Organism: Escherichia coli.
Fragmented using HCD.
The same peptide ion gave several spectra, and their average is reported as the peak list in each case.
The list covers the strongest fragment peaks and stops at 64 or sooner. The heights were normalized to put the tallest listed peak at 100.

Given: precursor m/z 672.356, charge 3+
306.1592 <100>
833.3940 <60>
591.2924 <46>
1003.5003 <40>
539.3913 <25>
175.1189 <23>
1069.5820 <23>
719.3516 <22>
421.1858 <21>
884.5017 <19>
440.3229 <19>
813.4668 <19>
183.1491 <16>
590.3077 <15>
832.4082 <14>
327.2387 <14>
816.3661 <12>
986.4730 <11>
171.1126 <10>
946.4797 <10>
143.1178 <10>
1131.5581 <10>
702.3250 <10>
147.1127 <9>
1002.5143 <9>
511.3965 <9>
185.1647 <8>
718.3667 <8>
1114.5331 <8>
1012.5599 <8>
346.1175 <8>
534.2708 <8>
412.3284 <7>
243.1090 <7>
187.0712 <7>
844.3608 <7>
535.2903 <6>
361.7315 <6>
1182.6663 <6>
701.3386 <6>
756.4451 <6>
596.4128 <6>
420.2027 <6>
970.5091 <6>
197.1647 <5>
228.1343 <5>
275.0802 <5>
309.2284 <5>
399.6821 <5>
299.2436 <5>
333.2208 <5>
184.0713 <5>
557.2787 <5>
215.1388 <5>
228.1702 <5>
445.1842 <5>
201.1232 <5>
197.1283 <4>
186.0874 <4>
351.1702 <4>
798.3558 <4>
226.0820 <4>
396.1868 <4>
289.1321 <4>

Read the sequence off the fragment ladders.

Converting the precursor at m/z 672.356 (3+) to neutral mass gives 2014.046 Da.

The y series goes from the C-terminus, and its starting value is water plus a proton (19.018):
y1 175.1189: +156.1011 = R
y2 306.1592: +131.0403 = M
y3 421.1858: +115.0266 = maybe D
y4 534.2708: +113.0850 = L/I
y5 591.2924: +57.0216 = G
y6 719.3516: +128.0592 = Q
y7 833.3940: +114.0424 = N
y8 946.4797: +113.0857 = L/I
y9 1003.5003: +57.0206 = G
y10 1131.5581: +128.0578 = Q
From the last y ion to the intact peptide (MH+): 883.50 = an unresolved gap

b-ion series, N-terminus onward, starting at 1.007 (a proton):
b2 228.1702: +227.1629 = a mass that would fit K + V
b3 327.2387: +99.0685 = V
b4 440.3229: +113.0842 = L/I
b5 539.3913: +99.0684 = V
b6 596.4128: +57.0215 = G
b(n) 756.4451: +160.0323 = a mass that would fit C + G
b(n) 813.4668: +57.0217 = G
b(n) 884.5017: +71.0349 = A
b(n) 1012.5599: +128.0582 = Q
b(n) 1069.5820: +57.0221 = G
b(n) 1182.6663: +113.0843 = L/I

These steps get as far as <227.1629>VLVG<160.0323>GAQGLNQGL<115.0266>MR, leaving the gaps open. L = Leu or Ile.

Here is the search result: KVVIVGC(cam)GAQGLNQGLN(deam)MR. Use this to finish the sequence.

KV weighs 227.163, for the gap of 227.1629.
C(cam) weighs 160.031, for the gap of 160.0323.
N(deam) weighs 115.027, for the gap of 115.0266.
Total: 2014.045 Da calculated, 2014.046 Da from the precursor.

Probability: 0.99
Identified fragments: {"175.1189": "y1", "306.1592": "y2", "421.1858": "y3", "534.2708": "y4", "591.2924": "y5", "719.3516": "y6", "833.3940": "y7", "946.4797": "y8", "1003.5003": "y9", "1131.5581": "y10", "228.1702": "b2", "327.2387": "b3", "440.3229": "b4", "539.3913": "b5", "596.4128": "b6", "756.4451": "b7", "813.4668": "b8", "884.5017": "b9", "1012.5599": "b10", "1069.5820": "b11", "535.2903": "b11^2", "1182.6663": "b12", "289.1321": "y2-NH3", "702.3250": "y6-NH3", "816.3661": "y7-NH3", "986.4730": "y9-NH3", "1114.5331": "y10-NH3", "309.2284": "b3-H2O", "299.2436": "a3", "412.3284": "a4", "511.3965": "a5", "143.1178": "int(GL-CO)", "171.1126": "int(GL)", "186.0874": "int(QG)", "228.1343": "int(LN)", "243.1090": "int(NQ)", "275.0802": "int(GC(cam)G)", "346.1175": "int(GC(cam)GA)"}